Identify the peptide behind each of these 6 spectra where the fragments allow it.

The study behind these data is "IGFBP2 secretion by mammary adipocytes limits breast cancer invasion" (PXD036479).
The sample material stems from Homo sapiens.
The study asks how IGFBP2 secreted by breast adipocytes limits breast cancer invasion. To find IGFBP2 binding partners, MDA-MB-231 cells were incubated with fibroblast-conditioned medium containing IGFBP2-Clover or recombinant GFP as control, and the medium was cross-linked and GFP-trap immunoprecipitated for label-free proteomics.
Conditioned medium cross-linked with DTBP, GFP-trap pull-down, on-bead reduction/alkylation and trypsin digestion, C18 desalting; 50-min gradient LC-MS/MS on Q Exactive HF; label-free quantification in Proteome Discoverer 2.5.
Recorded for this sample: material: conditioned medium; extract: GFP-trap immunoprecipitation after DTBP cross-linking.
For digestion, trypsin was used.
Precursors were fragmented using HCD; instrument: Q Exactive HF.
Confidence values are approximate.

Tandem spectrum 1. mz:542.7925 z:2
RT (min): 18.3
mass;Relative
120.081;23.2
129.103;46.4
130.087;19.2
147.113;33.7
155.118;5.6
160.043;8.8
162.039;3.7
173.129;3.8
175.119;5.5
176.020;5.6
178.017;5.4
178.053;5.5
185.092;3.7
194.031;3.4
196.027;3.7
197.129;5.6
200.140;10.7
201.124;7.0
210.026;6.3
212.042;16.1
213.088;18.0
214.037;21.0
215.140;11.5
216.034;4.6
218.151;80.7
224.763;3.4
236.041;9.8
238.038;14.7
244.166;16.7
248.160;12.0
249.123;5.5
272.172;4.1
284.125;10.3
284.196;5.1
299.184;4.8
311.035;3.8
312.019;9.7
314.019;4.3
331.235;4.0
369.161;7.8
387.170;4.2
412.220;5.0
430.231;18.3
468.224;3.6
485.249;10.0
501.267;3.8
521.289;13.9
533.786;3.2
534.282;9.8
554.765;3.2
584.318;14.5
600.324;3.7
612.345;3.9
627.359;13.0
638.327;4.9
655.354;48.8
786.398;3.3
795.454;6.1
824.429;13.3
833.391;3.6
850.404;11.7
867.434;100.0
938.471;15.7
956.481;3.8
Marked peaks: 147.113 [y(1) +K]; 218.151 [y(2) +A]; 430.231 [y(4) +PD]; 501.267 [y(5) +A]; 786.398 [y(8) +GEV]; 299.184 [b(2) +[Carbamyl]-VR]; 485.249 [b(4) +GE]; 584.318 [b(5) +V]; 655.354 [b(6) +A]; 867.434 [b(8) +PD]; 938.471 [b(9) +A]; 129.103 [y(1)-H2O]; 130.087 [y(1)-NH3]; 200.140 [y(2)-H2O]; 201.124 [y(2)-NH3]; 412.220 [y(4)-H2O]; 468.224 [b(4)-NH3]; 638.327 [b(6)-NH3]; 850.404 [b(8)-NH3]; 627.359 [a(6)]; 533.786 [prec-H2O++]; 534.282 [prec-NH3++]; 185.092 [int PD-CO]; 213.088 [int PD]; 284.125 [int APD]
Peptide call: [Carbamyl]-VRGEVAPDAK
Match probability: 0.85
Other candidates: none
Elemental formula: C45H77N15O16
Intensity explained: 63%
Bonds covered: 6 of 9

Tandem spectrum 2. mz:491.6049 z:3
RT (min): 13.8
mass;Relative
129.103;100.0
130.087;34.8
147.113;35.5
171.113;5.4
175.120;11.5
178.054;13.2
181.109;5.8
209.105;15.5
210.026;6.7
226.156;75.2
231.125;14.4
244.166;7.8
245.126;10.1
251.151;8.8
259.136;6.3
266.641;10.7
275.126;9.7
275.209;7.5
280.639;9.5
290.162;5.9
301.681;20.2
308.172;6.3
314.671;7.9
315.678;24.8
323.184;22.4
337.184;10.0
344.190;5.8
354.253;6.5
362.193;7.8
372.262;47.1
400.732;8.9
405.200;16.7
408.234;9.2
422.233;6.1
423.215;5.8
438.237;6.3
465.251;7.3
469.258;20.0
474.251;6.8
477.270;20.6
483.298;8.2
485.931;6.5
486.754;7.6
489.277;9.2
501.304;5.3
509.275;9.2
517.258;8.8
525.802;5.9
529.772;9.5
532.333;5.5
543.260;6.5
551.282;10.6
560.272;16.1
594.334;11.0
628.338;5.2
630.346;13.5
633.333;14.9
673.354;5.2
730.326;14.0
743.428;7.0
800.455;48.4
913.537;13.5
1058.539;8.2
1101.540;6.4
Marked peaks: 147.113 [y(1) +K]; 275.209 [y(2) +K]; 372.262 [y(3) +P]; 501.304 [y(4) +E]; 251.151 [y(4)++]; 630.346 [y(5) +E]; 315.678 [y(5)++]; 743.428 [y(6) +L]; 800.455 [y(7) +G]; 400.732 [y(7)++]; 913.537 [y(8) +L]; 525.802 [y(9)++ +H]; 594.334 [y(10)++ +H]; 423.215 [b(4)]; 560.272 [b(5) +H]; 280.639 [b(5)++]; 673.354 [b(6) +L]; 337.184 [b(6)++]; 422.233 [b(8)++ +GL]; 486.754 [b(9)++ +E]; 1101.540 [b(10) +E]; 551.282 [b(10)++]; 129.103 [y(1)-H2O]; 130.087 [y(1)-NH3]; 354.253 [y(3)-H2O]; 483.298 [y(4)-H2O]; 405.200 [b(4)-H2O]; 485.931 [prec-NH3+++]; 171.113 [int LG]; 226.156 [int PK]; 275.126 [int HH]; 308.172 [int HLG]; 323.184 [int GKH]
Peptide call: [Carbamyl]-GGKHHLGLEEPKK
Match probability: 0.80
Other candidates: none

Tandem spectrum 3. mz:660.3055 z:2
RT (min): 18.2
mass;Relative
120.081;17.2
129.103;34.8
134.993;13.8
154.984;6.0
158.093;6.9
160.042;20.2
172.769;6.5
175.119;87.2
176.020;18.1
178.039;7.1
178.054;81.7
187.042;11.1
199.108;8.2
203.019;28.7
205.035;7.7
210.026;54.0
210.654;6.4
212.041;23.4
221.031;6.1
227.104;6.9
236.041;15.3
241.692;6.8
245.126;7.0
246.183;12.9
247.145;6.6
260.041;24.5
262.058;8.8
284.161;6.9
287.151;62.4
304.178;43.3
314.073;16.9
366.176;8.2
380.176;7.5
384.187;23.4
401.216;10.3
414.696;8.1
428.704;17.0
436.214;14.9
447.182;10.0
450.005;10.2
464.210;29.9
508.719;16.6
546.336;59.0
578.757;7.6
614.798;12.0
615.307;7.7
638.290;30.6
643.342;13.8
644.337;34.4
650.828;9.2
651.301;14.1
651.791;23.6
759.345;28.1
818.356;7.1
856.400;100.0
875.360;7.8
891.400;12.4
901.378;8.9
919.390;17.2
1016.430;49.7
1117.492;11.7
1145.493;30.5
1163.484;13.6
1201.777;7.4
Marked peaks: 175.119 [y(1) +R]; 401.216 [y(3) +PE]; 759.345 [y(6) +PC[Carbamidomethyl]T]; 380.176 [y(6)++]; 856.400 [y(7) +P]; 428.704 [y(7)++]; 304.178 [b(2) +FR]; 464.210 [b(3) +C[Carbamidomethyl]]; 818.356 [b(6) +PPC[Carbamidomethyl]]; 919.390 [b(7) +T]; 1016.430 [b(8) +P]; 508.719 [b(8)++]; 1145.493 [b(9) +E]; 158.093 [y(1)-NH3]; 384.187 [y(3)-NH3]; 287.151 [b(2)-NH3]; 447.182 [b(3)-NH3]; 901.378 [b(7)-H2O]; 436.214 [a(3)]; 891.400 [a(7)]; 1117.492 [a(9)]; 651.301 [prec-H2O++]; 651.791 [prec-NH3++]; 199.108 [int TP]; 227.104 [int PE]; 120.081 [immonium F]
Peptide call: FRC[Carbamidomethyl]PPC[Carbamidomethyl]TPER
Match probability: 0.99
Other candidates: none
Elemental formula: C55H86N18O16S2
Intensity explained: 50%
Bonds covered: 7 of 9
Termini: one end was not made by the enzyme

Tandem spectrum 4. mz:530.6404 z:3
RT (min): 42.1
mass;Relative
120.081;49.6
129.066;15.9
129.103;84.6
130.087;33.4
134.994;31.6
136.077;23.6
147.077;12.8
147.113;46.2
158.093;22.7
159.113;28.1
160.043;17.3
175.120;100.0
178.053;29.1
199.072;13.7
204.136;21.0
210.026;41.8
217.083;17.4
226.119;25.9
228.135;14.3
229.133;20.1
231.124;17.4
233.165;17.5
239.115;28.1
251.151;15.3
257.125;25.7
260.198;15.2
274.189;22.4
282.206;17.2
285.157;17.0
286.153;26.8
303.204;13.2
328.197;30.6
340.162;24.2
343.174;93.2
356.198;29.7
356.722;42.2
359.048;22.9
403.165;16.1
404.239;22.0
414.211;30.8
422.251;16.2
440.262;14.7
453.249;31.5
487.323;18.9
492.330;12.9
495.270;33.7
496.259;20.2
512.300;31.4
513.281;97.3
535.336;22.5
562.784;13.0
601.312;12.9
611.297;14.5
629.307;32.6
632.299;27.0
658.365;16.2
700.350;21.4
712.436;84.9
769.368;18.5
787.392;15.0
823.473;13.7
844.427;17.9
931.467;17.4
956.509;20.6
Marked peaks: 147.113 [y(1) +K]; 260.198 [y(2) +I]; 487.323 [y(4) +NL]; 712.436 [y(6) +PQ]; 356.722 [y(6)++]; 956.509 [y(8) +DE]; 422.251 [b(3) +[Carbamyl]-LKH]; 535.336 [b(4) +L]; 130.087 [y(1)-NH3]; 823.473 [y(7)-H2O]; 404.239 [b(3)-H2O]; 129.103 [a(1)]; 340.162 [int PQN]; 453.249 [int PQNL]
Peptide call: [Carbamyl]-LKHLVDEPQNLIK
Match probability: 0.60
Other candidates: LK[Carbamyl]HLVDEPQNLIK [0.20]

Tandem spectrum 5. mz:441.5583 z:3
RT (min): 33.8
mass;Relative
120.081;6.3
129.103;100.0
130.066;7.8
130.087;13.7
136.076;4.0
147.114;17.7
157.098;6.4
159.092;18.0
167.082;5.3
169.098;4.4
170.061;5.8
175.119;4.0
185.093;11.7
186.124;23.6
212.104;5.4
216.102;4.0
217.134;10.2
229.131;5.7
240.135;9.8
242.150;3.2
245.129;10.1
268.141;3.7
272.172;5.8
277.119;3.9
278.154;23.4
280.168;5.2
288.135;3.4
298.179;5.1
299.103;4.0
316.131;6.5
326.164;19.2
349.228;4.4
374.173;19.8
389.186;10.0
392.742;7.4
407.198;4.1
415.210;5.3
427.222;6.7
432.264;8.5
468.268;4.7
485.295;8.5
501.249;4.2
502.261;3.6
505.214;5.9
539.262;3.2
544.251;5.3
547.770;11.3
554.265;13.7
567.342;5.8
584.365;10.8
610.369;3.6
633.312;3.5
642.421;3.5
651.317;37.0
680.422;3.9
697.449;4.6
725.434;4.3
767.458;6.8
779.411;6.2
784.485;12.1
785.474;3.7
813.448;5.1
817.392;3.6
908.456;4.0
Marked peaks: 147.114 [y(1) +K]; 278.154 [y(2) +M]; 407.198 [y(3) +E]; 554.265 [y(4) +F]; 651.317 [y(5) +P]; 326.164 [y(5)++]; 779.411 [y(6) +K]; 908.456 [y(7) +E]; 547.770 [y(8)++ +W]; 229.131 [b(2) +[Carbamyl]-GK]; 415.210 [b(3) +W]; 544.251 [b(4) +E]; 129.103 [y(1)-H2O]; 130.087 [y(1)-NH3]; 389.186 [y(3)-H2O]; 633.312 [y(5)-H2O]; 539.262 [y(8)-NH3++]; 212.104 [b(2)-NH3]; 374.173 [int PFE]; 505.214 [int PFEM]; 120.081 [immonium F]; 159.092 [immonium W]
Peptide call: [Carbamyl]-GKWEKPFEMK
Match probability: 0.90
Other candidates: none
Elemental formula: C61H91N15O16S
Intensity explained: 56%
Bonds covered: 8 of 9

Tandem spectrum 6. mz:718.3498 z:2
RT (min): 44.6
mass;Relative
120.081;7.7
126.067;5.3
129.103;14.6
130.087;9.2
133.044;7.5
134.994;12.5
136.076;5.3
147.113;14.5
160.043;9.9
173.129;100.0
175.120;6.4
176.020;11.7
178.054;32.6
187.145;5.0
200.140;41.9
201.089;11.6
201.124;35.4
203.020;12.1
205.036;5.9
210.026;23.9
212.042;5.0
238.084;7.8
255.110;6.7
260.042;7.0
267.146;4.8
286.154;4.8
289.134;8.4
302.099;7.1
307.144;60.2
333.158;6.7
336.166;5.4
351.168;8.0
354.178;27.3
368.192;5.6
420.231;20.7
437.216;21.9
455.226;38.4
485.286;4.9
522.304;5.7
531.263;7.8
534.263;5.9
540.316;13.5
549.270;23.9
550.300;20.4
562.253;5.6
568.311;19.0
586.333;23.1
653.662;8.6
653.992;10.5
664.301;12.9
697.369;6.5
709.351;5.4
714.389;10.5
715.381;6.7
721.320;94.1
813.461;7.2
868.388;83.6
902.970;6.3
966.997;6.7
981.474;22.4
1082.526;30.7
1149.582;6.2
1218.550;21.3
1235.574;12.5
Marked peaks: 147.113 [y(1) +K]; 307.144 [y(2) +C[Carbamidomethyl]]; 420.231 [y(3) +L]; 549.270 [y(4) +E]; 664.301 [y(5) +D]; 721.320 [y(6) +G]; 868.388 [y(7) +F]; 981.474 [y(8) +L]; 1082.526 [y(9) +T]; 1235.574 [y(10) +H[Oxidation]]; 201.124 [b(2) +SL]; 354.178 [b(3) +H[Oxidation]]; 455.226 [b(4) +T]; 568.311 [b(5) +L]; 715.381 [b(6) +F]; 129.103 [y(1)-H2O]; 130.087 [y(1)-NH3]; 289.134 [y(2)-H2O]; 531.263 [y(4)-H2O]; 1218.550 [y(10)-NH3]; 336.166 [b(3)-H2O]; 437.216 [b(4)-H2O]; 550.300 [b(5)-H2O]; 697.369 [b(6)-H2O]; 173.129 [a(2)]; 540.316 [a(5)]; 709.351 [prec-H2O++]; 255.110 [int H[Oxidation]T]; 267.146 [int LH[Oxidation]]; 302.099 [int GDE]; 368.192 [int LH[Oxidation]T]; 120.081 [immonium F]; 133.044 [immonium C(cam)]
Peptide call: SLH[Oxidation]TLFGDELC[Carbamidomethyl]K
Match probability: 0.90
Other candidates: none
Elemental formula: C62H98N16O21S
Intensity explained: 71%
Bonds covered: 10 of 11